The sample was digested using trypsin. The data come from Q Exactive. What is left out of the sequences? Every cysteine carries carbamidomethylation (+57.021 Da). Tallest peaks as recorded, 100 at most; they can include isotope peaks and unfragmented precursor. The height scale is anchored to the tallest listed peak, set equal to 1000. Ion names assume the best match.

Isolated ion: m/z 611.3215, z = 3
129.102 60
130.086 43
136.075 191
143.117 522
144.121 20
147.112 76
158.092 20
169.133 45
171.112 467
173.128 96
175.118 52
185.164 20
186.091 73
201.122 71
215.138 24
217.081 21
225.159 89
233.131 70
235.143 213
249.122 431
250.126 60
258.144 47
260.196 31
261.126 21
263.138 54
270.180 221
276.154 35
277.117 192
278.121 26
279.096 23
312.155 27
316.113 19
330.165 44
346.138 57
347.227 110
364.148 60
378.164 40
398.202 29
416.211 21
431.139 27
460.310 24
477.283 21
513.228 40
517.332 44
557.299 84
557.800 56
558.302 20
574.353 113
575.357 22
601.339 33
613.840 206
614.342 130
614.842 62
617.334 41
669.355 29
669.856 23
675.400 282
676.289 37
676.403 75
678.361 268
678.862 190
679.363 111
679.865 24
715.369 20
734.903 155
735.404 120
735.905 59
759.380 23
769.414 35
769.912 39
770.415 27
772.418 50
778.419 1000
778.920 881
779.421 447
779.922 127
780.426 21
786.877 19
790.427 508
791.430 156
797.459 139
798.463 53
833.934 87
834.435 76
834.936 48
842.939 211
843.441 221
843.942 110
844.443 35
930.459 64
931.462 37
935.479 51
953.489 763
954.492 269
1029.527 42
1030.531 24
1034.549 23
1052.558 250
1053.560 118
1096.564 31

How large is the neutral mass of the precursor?
Evaluating 3 × (m/z − 1.00728) gives 1830.943 Da.

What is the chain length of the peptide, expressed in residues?
15 residues.

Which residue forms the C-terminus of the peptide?
R, arginine.

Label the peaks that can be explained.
[(158.092, "y1-NH3"), (175.118, "y1"), (249.122, "a2"), (250.126, "a2 13C"), (277.117, "b2"), (278.121, "b2 13C"), (312.155, "int. ESL-H2O"), (330.165, "int. ESL"), (346.138, "b3-H2O"), (364.148, "b3"), (477.283, "y8++"), (557.299, "y9++"), (557.800, "y9++ 13C"), (558.302, "y9++ 13C2"), (601.339, "y5"), (613.840, "y10++"), (614.342, "y10++ 13C"), (614.842, "y10++ 13C2"), (669.355, "y11-H2O++"), (669.856, "y11-H2O++ 13C"), (678.361, "y11++"), (678.862, "y11++ 13C"), (679.363, "y11++ 13C2"), (679.865, "y11++ 13C3"), (734.903, "y12++"), (735.404, "y12++ 13C"), (735.905, "y12++ 13C2"), (769.414, "y13-H2O++"), (769.912, "y13-NH3++"), (770.415, "y13-NH3++ 13C"), (778.419, "y13++"), (778.920, "y13++ 13C"), (779.421, "y13++ 13C2"), (779.922, "y13++ 13C3"), (797.459, "y7"), (798.463, "y7 13C"), (833.934, "y14-H2O++"), (834.435, "y14-H2O++ 13C"), (834.936, "y14-H2O++ 13C2"), (842.939, "y14++"), (843.441, "y14++ 13C"), (843.942, "y14++ 13C2"), (844.443, "y14++ 13C3"), (1096.564, "y9-NH3")]

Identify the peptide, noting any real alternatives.
1. FESLELCRPVLQQGR (99%)

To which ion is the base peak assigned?
That peak, m/z 778.419, is y13++: the last 13 residues (SLELCRPVLQQGR), charge 2+.